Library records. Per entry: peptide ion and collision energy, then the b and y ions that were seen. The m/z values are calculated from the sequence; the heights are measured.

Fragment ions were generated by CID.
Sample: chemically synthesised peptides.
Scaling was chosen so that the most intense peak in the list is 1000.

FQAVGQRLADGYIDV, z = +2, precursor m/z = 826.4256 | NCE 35
1419.7379 = 70 <b13>
1376.7168 = 180 <y13>
1306.6538 = 740 <b12>
1305.6797 = 150 <y12>
1206.6113 = 400 <y11>
1149.5898 = 50 <y10>
1143.5906 = 170 <b11>
1086.5691 = 560 <b10>
1021.5313 = 120 <y9>
971.5421 = 650 <b9>
900.5050 = 250 <b8>
865.4302 = 80 <y8>
787.4210 = 170 <b7>
767.8860 = 990 <b14 2+>
752.3461 = 140 <y7>
710.3726 = 1000 <b13 2+>
688.8621 = 70 <y13 2+>
681.3090 = 160 <y6>
653.8306 = 990 <b12 2+>
653.3435 = 50 <y12 2+>
631.3198 = 110 <b6>
603.8093 = 20 <y11 2+>
572.2989 = 70 <b11 2+>
566.2820 = 80 <y5>
543.7881 = 50 <b10 2+>
511.2693 = 10 <y9 2+>
509.2606 = 40 <y4>
503.2613 = 30 <b5>
446.2398 = 100 <b4>
347.1714 = 150 <b3>
346.1973 = 140 <y3>
276.1343 = 130 <b2>

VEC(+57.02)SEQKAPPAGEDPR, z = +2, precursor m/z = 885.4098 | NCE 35
1498.6478 = 1000 <b14>
1383.6208 = 30 <b13>
1254.5784 = 20 <b12>
1197.5569 = 50 <b11>
1165.5961 = 50 <y11>
1037.5375 = 60 <y10>
1029.4669 = 10 <b9>
932.4142 = 490 <b8>
909.4424 = 160 <y9>
861.3771 = 100 <b7>
838.4053 = 600 <y8>
835.8755 = 40 <y15 2+>
798.3539 = 20 <b15 2+>
771.3543 = 100 <y14 2+>
741.3526 = 30 <y7>
733.2821 = 80 <b6>
647.8229 = 20 <y12 2+>
644.2998 = 10 <y6>
605.2236 = 20 <b5>
519.2723 = 10 <y10 2+>
272.1717 = 330 <y2>

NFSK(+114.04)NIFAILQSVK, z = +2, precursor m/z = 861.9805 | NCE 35
1576.8481 = 20 <b13>
1477.7798 = 20 <b12>
1461.8424 = 60 <y12>
1390.7478 = 40 <b11>
1374.8103 = 60 <y11>
1262.6892 = 80 <b10>
1149.6051 = 150 <b9>
1132.6725 = 270 <y10>
1036.5210 = 70 <b8>
1018.6295 = 130 <y9>
965.4839 = 90 <b7>
905.5455 = 460 <y8>
818.4155 = 180 <b6>
804.9590 = 330 <y13 2+>
758.4771 = 250 <y7>
739.3936 = 30 <b12 2+>
731.4248 = 1000 <y12 2+>
705.3315 = 50 <b5>
695.8775 = 130 <b11 2+>
687.9088 = 110 <y11 2+>
687.4399 = 180 <y6>
631.8482 = 90 <b10 2+>
591.2885 = 70 <b4>
575.3062 = 80 <b9 2+>
574.3559 = 310 <y5>
566.8398 = 20 <y10 2+>
518.7642 = 10 <b8 2+>
483.2456 = 60 <b7 2+>
461.2718 = 80 <y4>
453.2764 = 20 <y8 2+>
333.2133 = 70 <y3>
262.1186 = 20 <b2>

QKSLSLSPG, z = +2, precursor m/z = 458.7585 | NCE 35
744.4250 = 930 <b7>
660.3563 = 50 <y7>
657.3930 = 230 <b6>
573.3243 = 20 <y6>
544.3090 = 30 <b5>
421.2425 = 970 <b8 2+>
394.7292 = 10 <y8 2+>
373.2082 = 40 <y4>
344.1928 = 20 <b3>
260.1241 = 570 <y3>
257.1608 = 10 <b2>
173.0921 = 1000 <y2>

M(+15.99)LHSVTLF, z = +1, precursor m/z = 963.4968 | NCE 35
816.4614 = 20 <y7>
798.4178 = 1000 <b7>
703.3774 = 300 <y6>
685.3338 = 340 <b6>
584.2861 = 300 <b5>
566.3184 = 320 <y5>
485.2177 = 100 <b4>
398.1856 = 120 <b3>
380.2180 = 40 <y3>